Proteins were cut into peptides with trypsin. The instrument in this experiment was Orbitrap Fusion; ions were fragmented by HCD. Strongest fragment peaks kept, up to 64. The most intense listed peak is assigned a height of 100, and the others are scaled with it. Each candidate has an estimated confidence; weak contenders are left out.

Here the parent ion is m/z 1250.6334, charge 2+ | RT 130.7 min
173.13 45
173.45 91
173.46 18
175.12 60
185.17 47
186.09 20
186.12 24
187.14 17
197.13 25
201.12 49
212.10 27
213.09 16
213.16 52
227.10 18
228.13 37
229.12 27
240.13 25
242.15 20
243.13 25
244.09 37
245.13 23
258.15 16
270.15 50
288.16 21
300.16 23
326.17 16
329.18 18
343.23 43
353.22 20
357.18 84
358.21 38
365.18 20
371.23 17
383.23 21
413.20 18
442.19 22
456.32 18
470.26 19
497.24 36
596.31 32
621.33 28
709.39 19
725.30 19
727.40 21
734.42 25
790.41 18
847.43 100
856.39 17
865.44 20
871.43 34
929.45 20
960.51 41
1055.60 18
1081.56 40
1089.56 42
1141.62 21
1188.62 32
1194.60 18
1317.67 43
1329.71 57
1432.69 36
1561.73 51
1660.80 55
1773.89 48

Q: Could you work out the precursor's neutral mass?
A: Subtract 1.00728 from the m/z and multiply the result by 2: 2499.252 Da.

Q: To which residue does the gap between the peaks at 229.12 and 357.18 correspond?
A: The gap equals 128.06 and corresponds to glutamine (Q), which has a residue mass of 128.06.

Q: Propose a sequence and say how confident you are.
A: IDQIGTVIVEDEVEIGANTTIDR (fairly high)

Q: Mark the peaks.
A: 175.12: y1 | 790.41: y7 | 847.43: y8 | 960.51: y9 | 1089.56: y10 | 1188.62: y11 | 1317.67: y12 | 1432.69: y13 | 1561.73: y14 | 1660.80: y15 | 1773.89: y16 | 229.12: b2 | 357.18: b3 | 470.26: b4 | 727.40: b7 | 709.39: b7-18 | 201.12: a2 | 329.18: a3 | 240.13: int. GTV-18 | 242.15: int. IGA | 258.15: int. GTV | 300.16: int. EIG | 371.23: int. IGTV

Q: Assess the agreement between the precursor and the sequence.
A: The expected m/z is 1250.6425, making the error -7.3 ppm.